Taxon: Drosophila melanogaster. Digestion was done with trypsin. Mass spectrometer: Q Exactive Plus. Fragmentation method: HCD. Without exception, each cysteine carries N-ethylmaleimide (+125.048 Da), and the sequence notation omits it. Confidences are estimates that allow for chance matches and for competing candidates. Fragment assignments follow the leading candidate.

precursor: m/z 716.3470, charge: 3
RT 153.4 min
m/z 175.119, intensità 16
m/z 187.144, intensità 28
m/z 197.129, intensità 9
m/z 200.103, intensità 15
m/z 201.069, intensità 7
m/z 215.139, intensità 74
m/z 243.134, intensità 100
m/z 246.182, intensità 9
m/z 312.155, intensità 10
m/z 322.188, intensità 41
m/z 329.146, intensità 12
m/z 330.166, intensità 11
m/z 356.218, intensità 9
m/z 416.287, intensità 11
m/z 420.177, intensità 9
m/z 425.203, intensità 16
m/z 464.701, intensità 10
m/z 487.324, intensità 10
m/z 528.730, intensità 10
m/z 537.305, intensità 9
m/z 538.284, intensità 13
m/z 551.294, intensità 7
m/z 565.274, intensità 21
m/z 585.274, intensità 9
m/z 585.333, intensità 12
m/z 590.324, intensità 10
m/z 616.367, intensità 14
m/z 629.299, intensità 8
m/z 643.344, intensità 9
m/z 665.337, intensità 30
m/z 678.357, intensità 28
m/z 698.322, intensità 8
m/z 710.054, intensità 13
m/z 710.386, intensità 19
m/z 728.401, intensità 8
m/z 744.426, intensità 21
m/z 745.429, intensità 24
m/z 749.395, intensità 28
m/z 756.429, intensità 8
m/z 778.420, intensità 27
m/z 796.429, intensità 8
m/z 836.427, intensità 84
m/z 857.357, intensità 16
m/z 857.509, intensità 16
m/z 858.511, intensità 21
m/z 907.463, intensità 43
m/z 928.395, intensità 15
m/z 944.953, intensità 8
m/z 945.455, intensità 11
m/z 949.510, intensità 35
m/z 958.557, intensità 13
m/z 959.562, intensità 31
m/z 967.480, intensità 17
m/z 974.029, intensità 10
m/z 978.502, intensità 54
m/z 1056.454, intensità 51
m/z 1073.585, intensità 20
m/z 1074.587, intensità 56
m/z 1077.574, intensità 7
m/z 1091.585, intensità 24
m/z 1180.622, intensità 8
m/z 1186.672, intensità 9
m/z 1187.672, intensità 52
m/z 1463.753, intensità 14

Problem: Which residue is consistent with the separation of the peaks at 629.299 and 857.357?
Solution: The spacing of 228.058 matches cysteine (C) with N-ethylmaleimide, whose residue mass is 228.057.

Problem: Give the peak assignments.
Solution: 175.119 is y(1) | 551.294 is y(4) | 665.337 is y(5) | 778.420 is y(6) | 907.463 is y(7) | 978.502 is y(8) | 1091.585 is y(9) | 629.299 is b(6) | 857.357 is b(7) | 928.395 is b(8) | 464.701 is b(8) 2+ | 1056.454 is b(9) | 528.730 is b(9) 2+ | 585.274 is b(10) 2+ | 420.177 is b(7)-H2O 2+

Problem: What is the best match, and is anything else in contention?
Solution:
1. NRAEASCAQLAELNNYVR [99%]
Further peaks fit a co-eluting peptide: QAELLKPTSTQISAIQDFR, 3+, precursor 716.05. Ions: 200.103 is b(2) | 322.188 is y(2) | 329.146 is b(3) | 565.274 is y(4) | 678.357 is y(5) | 749.395 is y(6) | 836.427 is y(7) | 949.510 is y(8) | 1077.574 is y(9) | 1463.753 is y(13)